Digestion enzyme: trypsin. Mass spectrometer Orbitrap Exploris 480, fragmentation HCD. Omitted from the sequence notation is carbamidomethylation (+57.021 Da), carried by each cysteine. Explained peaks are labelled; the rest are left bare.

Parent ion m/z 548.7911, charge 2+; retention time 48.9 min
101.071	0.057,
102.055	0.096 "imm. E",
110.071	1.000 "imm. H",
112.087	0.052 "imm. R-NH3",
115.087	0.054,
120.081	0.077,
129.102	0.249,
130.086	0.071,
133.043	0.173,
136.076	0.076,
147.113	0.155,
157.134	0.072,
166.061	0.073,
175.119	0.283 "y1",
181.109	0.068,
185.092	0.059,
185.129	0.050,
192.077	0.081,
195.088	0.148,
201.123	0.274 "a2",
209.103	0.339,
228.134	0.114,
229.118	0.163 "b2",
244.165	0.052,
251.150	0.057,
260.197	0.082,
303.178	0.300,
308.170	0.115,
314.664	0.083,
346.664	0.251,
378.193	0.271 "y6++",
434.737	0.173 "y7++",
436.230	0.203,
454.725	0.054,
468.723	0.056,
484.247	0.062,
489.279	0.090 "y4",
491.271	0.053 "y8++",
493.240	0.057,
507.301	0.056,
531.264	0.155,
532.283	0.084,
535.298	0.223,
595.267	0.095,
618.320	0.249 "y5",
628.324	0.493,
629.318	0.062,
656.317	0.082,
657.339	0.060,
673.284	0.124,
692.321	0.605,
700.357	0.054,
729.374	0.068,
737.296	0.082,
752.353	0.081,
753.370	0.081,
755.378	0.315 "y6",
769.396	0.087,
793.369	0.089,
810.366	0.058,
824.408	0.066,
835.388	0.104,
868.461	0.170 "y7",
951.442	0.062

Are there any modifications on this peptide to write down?
Nope.

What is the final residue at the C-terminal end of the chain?
Arginine (R).

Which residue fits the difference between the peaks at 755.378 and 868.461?
The match is leucine or isoleucine (L/I): gap 113.083, residue mass 113.084.

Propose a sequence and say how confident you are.
DILHENTVR, 99%
Looks chimeric with: AHVQVCGTTPCM(ox)LR (3+), giving b2 209.103, b3 308.170, b4 436.230, b5 535.298, y4 595.267, y5 692.321, b7 752.353, y6 793.369, y8 951.442